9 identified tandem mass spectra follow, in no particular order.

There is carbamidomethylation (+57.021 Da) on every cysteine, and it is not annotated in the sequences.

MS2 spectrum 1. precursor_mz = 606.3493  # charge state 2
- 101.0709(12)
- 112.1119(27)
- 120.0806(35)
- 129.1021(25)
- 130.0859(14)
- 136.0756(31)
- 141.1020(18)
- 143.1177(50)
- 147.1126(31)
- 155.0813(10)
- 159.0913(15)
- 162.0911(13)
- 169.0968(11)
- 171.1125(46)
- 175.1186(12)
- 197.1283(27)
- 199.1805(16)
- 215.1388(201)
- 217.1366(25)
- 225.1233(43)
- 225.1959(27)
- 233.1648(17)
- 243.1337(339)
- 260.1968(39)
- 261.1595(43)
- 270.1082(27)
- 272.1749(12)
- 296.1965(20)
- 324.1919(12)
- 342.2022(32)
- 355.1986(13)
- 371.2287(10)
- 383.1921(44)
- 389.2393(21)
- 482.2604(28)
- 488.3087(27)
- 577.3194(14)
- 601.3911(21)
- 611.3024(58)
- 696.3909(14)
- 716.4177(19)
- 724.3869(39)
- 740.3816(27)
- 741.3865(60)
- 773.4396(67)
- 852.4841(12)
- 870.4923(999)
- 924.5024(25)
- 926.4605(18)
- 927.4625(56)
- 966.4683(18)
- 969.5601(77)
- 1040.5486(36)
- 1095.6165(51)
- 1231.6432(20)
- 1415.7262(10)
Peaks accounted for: 129.10 [y1-H2O], 130.09 [y1-NH3], 147.11 [y1], 155.08 [internal PG], 197.13 [internal VP], 215.14 [a2], 225.12 [b2-H2O], 243.13 [b2], 260.20 [y2], 270.11 [internal PGD], 324.19 [b3-H2O], 342.20 [b3], 371.23 [y3-H2O], 383.19 [internal PGDI], 389.24 [y3], 482.26 [internal PGDIV], 488.31 [y4], 601.39 [y5], 611.30 [b6], 696.39 [a7], 716.42 [y6], 724.39 [b7], 773.44 [y7], 852.48 [y8-H2O], 870.49 [y8], 969.56 [y9]
ID: ELVPGDIVELK
Conf.: confident, 99%
Mass error: +2.6 ppm; Share of listed intensity explained: 74%; Order not shown by the fragments: E1-L2

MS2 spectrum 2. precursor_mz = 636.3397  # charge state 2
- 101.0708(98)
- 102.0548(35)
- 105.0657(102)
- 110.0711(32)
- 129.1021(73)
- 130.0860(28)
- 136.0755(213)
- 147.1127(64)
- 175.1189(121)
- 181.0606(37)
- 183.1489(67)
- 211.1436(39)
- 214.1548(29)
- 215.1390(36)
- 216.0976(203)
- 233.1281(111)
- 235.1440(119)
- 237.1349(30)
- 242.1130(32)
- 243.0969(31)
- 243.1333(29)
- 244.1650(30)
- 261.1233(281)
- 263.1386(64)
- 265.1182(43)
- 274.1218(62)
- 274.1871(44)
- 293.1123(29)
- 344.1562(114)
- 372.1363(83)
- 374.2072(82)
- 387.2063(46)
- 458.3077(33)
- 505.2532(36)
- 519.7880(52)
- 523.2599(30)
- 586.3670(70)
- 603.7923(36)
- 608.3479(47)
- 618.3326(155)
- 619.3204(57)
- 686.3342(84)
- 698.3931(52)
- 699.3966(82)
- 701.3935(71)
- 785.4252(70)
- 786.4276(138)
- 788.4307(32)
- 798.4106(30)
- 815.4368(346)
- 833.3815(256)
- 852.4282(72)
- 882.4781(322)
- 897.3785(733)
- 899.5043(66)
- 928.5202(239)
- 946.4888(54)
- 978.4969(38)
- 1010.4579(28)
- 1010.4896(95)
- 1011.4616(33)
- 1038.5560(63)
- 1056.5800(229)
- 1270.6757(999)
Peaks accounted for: 101.07 [imm Q], 175.12 [y1], 216.10 [b2], 274.19 [y2], 344.16 [b3], 458.31 [y4], 519.79 [y9-H2O²⁺], 586.37 [y5], 701.39 [y6], 798.41 [y7-NH3], 815.44 [y7], 928.52 [y8], 1056.58 [y9]
ID: SQQINDQALVR
Conf.: confident, 99%
Mass error: +1.5 ppm; Share of listed intensity explained: 23%; Order not shown by the fragments: S1-Q2, A8-L9

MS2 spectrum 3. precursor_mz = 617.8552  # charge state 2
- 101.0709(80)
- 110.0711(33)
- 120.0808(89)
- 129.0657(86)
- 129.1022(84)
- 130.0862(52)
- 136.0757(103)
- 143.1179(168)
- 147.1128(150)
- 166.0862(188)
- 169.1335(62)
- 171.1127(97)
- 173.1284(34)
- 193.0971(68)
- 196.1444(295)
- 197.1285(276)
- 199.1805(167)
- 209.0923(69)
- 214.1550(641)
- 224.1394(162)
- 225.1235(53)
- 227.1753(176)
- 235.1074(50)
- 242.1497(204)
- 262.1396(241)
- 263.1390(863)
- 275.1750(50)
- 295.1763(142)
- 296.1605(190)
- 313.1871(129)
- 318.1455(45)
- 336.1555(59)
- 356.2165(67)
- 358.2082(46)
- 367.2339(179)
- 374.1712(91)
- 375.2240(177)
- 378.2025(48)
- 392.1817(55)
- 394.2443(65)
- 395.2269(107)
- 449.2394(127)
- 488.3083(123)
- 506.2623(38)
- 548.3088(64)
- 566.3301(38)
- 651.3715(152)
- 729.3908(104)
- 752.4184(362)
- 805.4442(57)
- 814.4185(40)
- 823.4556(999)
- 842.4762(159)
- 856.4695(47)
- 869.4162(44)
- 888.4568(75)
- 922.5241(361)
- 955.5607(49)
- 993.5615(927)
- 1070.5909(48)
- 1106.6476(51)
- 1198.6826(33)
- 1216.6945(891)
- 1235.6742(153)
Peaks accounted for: 101.07 [a1], 129.10 [y1-H2O], 130.09 [y1-NH3], 136.08 [imm Y], 143.12 [internal AV-CO], 147.11 [y1], 171.11 [internal AV], 199.18 [internal LI-CO], 214.16 [a2], 224.14 [b2-H2O], 225.12 [b2-NH3], 227.18 [internal LI], 242.15 [b2], 262.14 [y2], 295.18 [b3-H2O], 296.16 [b3-NH3], 313.19 [b3], 318.15 [internal ATY-H2O], 336.16 [internal ATY], 375.22 [y3], 378.20 [internal TYL], 394.24 [b4-H2O], 395.23 [b4-NH3], 449.24 [internal ATYL], 488.31 [y4], 566.33 [b6-H2O], 651.37 [y5], 729.39 [b7-H2O], 752.42 [y6], 805.44 [y7-H2O], 823.46 [y7], 842.48 [b8-H2O], 922.52 [y8], 955.56 [b9-H2O], 993.56 [y9], 1070.59 [b10-H2O], 1106.65 [y10]
ID: QIAVATYLIDK
Conf.: confident, 99%
Mass error: -0.8 ppm; Share of listed intensity explained: 63%; Order not shown by the fragments: none

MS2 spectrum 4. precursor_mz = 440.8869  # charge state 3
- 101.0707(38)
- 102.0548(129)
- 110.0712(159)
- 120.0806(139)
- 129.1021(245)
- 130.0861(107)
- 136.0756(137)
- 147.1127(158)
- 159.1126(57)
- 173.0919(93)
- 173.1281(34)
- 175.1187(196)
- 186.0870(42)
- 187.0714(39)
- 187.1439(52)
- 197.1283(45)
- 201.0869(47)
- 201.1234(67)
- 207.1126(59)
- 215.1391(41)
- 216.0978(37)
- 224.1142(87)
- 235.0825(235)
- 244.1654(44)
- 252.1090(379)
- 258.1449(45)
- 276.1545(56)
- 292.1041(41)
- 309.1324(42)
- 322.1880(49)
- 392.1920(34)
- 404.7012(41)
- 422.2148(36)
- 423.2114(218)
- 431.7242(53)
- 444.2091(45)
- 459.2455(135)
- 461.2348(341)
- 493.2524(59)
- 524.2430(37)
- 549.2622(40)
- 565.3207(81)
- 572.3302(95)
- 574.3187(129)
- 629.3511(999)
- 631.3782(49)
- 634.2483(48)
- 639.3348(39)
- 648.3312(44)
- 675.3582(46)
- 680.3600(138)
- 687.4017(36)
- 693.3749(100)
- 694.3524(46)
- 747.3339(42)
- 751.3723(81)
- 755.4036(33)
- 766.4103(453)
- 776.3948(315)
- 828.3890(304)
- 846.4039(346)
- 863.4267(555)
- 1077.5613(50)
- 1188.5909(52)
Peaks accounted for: 102.05 [imm E], 129.10 [y1-H2O], 130.09 [y1-NH3], 147.11 [y1], 216.10 [a2], 258.14 [y2-H2O], 276.15 [y2], 444.21 [y4-NH3], 461.23 [y4], 574.32 [y5], 634.25 [b5], 687.40 [y6], 747.33 [b6], 1077.56 [y9], 1188.59 [y10-H2O]
ID: NEKDM(+15.99)LINAEK
Conf.: probable, 90%
Mass error: -0.2 ppm; Share of listed intensity explained: 19%; Order not shown by the fragments: N1-E2, K3-M5, N8-A9

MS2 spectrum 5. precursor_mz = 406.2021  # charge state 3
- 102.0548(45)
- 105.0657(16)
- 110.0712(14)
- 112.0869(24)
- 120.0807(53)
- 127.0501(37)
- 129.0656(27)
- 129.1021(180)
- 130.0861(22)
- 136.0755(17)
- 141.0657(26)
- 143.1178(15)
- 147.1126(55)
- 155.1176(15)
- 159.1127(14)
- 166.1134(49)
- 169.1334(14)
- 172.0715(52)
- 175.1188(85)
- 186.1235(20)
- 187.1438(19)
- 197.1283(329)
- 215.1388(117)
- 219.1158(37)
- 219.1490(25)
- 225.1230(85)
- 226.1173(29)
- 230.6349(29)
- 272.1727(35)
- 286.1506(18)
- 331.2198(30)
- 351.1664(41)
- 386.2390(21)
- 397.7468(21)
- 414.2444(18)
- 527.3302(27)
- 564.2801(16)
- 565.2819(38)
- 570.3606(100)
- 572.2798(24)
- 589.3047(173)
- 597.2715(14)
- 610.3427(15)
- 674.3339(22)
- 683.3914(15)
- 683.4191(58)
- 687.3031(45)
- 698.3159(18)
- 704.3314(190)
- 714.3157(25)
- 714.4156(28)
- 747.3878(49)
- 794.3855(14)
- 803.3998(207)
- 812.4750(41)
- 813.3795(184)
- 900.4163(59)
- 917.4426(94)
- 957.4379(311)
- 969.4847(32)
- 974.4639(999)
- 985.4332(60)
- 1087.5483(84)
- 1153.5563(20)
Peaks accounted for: 102.05 [a1], 112.09 [imm R-NH3], 166.11 [y2²⁺], 172.07 [internal GN], 175.12 [y1], 215.14 [a2], 225.12 [b2-H2O], 230.63 [y3²⁺], 286.15 [y4-H2O²⁺], 331.22 [y2], 572.28 [y4-NH3], 589.30 [y4], 687.30 [y5-NH3], 704.33 [y5], 803.40 [y6], 900.42 [y7-NH3], 917.44 [y7], 957.44 [y8-NH3], 974.46 [y8], 1087.55 [y9]
ID: ELGNVDEERR
Conf.: confident, 99%
Mass error: +0.1 ppm; Share of listed intensity explained: 59%; Order not shown by the fragments: none

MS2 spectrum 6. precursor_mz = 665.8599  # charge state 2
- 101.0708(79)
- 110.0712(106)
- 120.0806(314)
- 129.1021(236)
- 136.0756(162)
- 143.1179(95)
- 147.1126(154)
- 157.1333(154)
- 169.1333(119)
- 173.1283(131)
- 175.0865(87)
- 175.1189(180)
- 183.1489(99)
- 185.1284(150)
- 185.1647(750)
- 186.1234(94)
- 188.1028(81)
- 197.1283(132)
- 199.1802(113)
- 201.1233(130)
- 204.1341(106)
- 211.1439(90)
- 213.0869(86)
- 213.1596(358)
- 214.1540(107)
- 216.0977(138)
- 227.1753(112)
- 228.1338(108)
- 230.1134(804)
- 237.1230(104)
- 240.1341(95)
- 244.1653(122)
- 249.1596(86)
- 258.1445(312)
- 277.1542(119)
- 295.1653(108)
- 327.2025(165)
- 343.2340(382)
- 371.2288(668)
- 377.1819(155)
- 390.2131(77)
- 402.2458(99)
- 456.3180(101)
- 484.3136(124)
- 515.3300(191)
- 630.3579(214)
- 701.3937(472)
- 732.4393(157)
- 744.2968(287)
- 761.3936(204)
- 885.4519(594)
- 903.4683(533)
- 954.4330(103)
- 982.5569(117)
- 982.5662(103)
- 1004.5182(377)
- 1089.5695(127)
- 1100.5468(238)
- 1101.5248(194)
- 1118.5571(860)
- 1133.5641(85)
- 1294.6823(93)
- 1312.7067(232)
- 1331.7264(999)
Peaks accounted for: 101.07 [a1], 129.10 [y1-H2O], 147.11 [y1], 186.12 [y2-H2O], 204.13 [y2], 214.15 [a2], 390.21 [y3], 761.39 [y7], 1089.57 [y10]
ID: QLTNISGNLWGK
Conf.: probable, 90%
Mass error: +0.9 ppm; Share of listed intensity explained: 8%; Order not shown by the fragments: Q1-L2, T3-I5, S6-L9

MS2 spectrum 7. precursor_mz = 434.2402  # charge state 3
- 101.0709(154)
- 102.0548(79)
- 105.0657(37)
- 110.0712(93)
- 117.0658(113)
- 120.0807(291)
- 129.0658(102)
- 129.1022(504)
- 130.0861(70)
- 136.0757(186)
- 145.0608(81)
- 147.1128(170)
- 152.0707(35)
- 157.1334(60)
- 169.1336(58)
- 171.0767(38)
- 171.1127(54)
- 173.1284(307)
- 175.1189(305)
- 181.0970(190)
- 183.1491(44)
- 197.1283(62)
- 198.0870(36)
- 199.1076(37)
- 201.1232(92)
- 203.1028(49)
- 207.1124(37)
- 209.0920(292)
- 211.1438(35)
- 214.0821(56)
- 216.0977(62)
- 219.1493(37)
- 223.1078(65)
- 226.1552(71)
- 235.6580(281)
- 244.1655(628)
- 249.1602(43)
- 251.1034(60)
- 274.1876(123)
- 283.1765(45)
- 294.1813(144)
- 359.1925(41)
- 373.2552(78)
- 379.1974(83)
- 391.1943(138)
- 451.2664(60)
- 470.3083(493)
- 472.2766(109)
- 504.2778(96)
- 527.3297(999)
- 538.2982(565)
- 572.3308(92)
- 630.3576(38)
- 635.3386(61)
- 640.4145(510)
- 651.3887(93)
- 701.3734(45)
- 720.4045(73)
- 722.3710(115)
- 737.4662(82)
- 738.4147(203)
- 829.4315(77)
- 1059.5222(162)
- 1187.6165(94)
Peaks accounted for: 101.07 [imm Q], 102.05 [imm E], 110.07 [imm H], 120.08 [imm F], 175.12 [y1], 472.28 [b4], 572.33 [y4], 701.37 [y5], 829.43 [y6], 1059.52 [y8], 1187.62 [y9]
ID: LKTEQEHLFR
Conf.: probable, 85%
Alternative assignments: SQRSKNQDLPK (unlikely, 5%)
Different peptides fit this precursor.
Mass error: +4.0 ppm; Share of listed intensity explained: 16%; Order not shown by the fragments: T3-E4, H7-F9

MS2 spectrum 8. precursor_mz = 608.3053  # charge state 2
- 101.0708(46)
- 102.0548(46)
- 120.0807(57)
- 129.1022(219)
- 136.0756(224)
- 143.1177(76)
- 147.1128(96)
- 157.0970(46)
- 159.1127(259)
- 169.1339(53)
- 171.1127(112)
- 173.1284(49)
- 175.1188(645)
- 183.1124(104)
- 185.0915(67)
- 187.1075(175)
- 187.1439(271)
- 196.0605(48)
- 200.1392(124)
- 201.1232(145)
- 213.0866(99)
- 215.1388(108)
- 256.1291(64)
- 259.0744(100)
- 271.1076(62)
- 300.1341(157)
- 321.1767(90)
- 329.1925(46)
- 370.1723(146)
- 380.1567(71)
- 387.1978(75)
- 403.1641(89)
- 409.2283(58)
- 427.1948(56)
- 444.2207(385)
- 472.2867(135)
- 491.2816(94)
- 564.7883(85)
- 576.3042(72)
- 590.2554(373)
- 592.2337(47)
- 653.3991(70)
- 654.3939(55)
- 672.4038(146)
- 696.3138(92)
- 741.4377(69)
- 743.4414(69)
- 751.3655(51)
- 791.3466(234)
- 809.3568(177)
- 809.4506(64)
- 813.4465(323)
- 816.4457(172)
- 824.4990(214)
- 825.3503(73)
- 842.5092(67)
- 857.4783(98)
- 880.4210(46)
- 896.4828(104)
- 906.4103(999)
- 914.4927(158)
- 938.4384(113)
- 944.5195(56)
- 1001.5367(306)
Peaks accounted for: 102.05 [imm E], 157.10 [a2], 175.12 [y1], 185.09 [b2], 256.13 [b3], 403.16 [b4], 564.79 [y10²⁺], 576.30 [precursor-CH4SO²⁺], 813.45 [y7], 896.48 [y8-CH4SO]
ID: SPAM(+15.99)PVAELER
Conf.: probable, 90%
Mass error: -0.4 ppm; Share of listed intensity explained: 17%; Order not shown by the fragments: P5-E10

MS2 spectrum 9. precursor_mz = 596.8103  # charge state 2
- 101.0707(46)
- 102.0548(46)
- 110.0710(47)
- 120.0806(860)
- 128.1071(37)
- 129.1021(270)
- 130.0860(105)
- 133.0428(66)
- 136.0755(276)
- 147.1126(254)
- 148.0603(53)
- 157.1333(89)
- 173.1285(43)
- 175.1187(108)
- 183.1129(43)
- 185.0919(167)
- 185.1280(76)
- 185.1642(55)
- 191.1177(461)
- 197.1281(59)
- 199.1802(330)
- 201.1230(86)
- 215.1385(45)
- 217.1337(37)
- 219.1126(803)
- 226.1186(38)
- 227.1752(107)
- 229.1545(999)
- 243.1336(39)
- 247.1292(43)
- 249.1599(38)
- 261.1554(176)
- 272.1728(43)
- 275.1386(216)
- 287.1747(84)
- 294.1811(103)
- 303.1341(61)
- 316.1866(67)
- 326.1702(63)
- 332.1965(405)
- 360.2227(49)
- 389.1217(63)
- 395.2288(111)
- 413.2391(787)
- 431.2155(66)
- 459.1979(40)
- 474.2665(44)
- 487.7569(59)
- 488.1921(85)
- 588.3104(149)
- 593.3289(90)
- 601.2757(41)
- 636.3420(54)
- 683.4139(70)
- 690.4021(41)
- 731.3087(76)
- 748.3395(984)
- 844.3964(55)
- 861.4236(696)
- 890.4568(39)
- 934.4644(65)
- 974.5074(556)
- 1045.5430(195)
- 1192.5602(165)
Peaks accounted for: 120.08 [imm F], 129.10 [y1-H2O], 130.09 [y1-NH3], 133.04 [imm C(cam)], 147.11 [y1], 157.13 [internal AL-CO], 185.13 [internal AL], 191.12 [a2], 199.18 [internal LI-CO], 219.11 [b2], 227.18 [internal LI], 261.16 [y2], 332.20 [b3], 360.22 [y3], 389.12 [internal CNN], 431.22 [y7²⁺], 474.27 [y4], 487.76 [y8²⁺], 488.19 [internal CNNV], 588.31 [y5], 731.31 [y6-NH3], 748.34 [y6], 844.40 [y7-NH3], 861.42 [y7], 974.51 [y8], 1045.54 [y9]
ID: FALICNNVNK
Conf.: confident, 99%
Mass error: -0.8 ppm; Share of listed intensity explained: 61%; Order not shown by the fragments: none

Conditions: The sample was sourced from Nicotiana benthamiana. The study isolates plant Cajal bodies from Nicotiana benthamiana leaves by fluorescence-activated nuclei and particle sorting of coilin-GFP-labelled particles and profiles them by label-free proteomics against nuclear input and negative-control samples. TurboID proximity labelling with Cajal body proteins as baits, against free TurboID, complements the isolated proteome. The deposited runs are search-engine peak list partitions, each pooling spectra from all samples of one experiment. For digestion, trypsin was used. Note that fragments of known charge are reported as if singly charged.